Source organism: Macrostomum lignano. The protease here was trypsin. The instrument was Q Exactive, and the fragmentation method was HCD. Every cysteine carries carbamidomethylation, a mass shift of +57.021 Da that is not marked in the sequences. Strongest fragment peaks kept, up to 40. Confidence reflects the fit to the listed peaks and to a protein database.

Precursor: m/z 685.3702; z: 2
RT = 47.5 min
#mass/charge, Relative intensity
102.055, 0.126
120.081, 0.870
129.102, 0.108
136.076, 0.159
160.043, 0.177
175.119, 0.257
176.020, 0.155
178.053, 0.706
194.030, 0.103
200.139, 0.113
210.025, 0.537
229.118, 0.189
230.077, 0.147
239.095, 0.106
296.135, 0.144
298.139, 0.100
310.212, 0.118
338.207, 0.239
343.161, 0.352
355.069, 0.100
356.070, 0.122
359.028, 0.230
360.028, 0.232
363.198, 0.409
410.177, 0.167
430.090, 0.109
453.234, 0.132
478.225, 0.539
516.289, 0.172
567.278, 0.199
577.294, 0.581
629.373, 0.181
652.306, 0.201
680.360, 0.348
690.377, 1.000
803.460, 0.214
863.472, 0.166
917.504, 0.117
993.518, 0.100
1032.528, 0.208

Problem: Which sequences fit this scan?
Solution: [-17.0265]-QLIDNILVDTSR (very high)

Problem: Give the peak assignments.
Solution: 690.377 (y6), 577.294 (y5), 478.225 (y4), 363.198 (y3), 343.161 (int IDN), 680.360 (b6), 175.119 (y1), 338.207 (b3), 803.460 (y7), 1032.528 (y9), 567.278 (b5), 229.118 (int ID), 230.077 (int DN), 453.234 (b4), 310.212 (a3), 917.504 (y8)

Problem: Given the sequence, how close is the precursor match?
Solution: The calculated m/z equals 685.3697; accordingly, the error equals +0.7 ppm.

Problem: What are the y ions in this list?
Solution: y1, y3, y4, y5, y6, y7, y8 and y9.